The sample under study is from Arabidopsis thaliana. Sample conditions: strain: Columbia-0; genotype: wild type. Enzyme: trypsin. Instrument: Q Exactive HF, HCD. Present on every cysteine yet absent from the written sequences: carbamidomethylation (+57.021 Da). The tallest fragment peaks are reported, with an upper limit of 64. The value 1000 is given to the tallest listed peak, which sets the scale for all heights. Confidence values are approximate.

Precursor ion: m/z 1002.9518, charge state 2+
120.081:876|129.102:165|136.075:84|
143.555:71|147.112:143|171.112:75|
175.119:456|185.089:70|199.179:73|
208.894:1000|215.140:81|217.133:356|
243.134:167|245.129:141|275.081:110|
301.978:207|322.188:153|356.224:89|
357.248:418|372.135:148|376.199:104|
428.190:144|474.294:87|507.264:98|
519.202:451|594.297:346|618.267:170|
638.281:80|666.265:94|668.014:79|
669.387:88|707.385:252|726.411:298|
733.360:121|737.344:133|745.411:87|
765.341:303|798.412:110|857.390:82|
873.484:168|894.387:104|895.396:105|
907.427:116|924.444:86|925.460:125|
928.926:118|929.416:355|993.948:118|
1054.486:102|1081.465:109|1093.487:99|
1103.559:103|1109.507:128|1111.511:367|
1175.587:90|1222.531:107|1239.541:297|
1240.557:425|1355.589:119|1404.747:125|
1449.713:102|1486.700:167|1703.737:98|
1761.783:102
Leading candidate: FPGGCFVEGEW(diox)LSNAFR (fairly high, 90%)
Chemical formula: C91H125N23O27S | Monoisotopic mass: 2003.8836 Da | Precursor error: +2.7 ppm | Matched intensity: 55% | Residues the ladder does not order: G4-C5, N14-A15
Fragment assignments: 120.081: imm F, 175.119: y1, 519.202: b5, 1240.557: y10, 1111.511: y9, 217.133: a2, 929.416: y16^2, 594.297: y5, 765.341: b7, 707.385: y6, 618.267: internal PGGCFV, 1486.700: y12, 322.188: y2, 372.135: internal PGGC, 245.129: b2, 737.344: a7, 925.460: y7, 993.948: precursor-H2O^2, 907.427: y7-H2O, 275.081: internal GGC, 1222.531: y10-H2O, 895.396: b8 13C, 376.199: y3-NH3, 894.387: b8, 1054.486: y8, 1093.487: y9-H2O, 1703.737: y14, 507.264: y4, 666.265: b6